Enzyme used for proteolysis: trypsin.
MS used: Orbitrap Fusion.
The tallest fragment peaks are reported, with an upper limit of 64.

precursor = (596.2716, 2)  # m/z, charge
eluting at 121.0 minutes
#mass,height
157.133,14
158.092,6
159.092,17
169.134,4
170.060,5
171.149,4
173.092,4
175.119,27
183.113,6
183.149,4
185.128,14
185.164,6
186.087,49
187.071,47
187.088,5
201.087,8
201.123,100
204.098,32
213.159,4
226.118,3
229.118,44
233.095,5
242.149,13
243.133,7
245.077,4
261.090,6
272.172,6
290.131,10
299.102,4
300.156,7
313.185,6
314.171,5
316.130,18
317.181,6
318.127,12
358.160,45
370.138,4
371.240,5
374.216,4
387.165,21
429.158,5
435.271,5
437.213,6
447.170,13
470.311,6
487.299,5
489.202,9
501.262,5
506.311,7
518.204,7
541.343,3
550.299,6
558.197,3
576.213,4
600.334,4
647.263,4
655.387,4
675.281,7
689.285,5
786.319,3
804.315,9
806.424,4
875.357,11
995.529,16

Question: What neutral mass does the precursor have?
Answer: The expression (m/z − 1.00728) × 2 evaluates to 1190.529 Da.

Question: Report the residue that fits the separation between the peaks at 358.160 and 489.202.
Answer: The residue matching the gap of 131.042 is methionine (M), residue mass 131.040.

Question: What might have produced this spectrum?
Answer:
- DLEMWEALQG | high, 99%

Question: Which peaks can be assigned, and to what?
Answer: 157.133 -> int(AL-CO), 159.092 -> Imm-W, 173.092 -> int(EA-CO), 185.128 -> int(AL), 186.087 -> y2-H2O, 187.071 -> y2-NH3, 201.087 -> int(EA), 201.123 -> a2, 204.098 -> y2, 229.118 -> b2, 233.095 -> int(EM-CO), 242.149 -> int(LQ), 243.133 -> int(LE), 261.090 -> int(EM), 290.131 -> int(MW-CO), 300.156 -> y3-NH3, 313.185 -> int(ALQ), 314.171 -> int(EAL), 316.130 -> int(WE), 317.181 -> y3, 318.127 -> int(MW), 358.160 -> b3, 387.165 -> int(WEA), 429.158 -> int(EMW-H2O), 447.170 -> int(EMW), 489.202 -> b4, 518.204 -> int(MWEA), 576.213 -> int(EMWE), 675.281 -> b5, 786.319 -> b6-H2O, 804.315 -> b6, 875.357 -> b7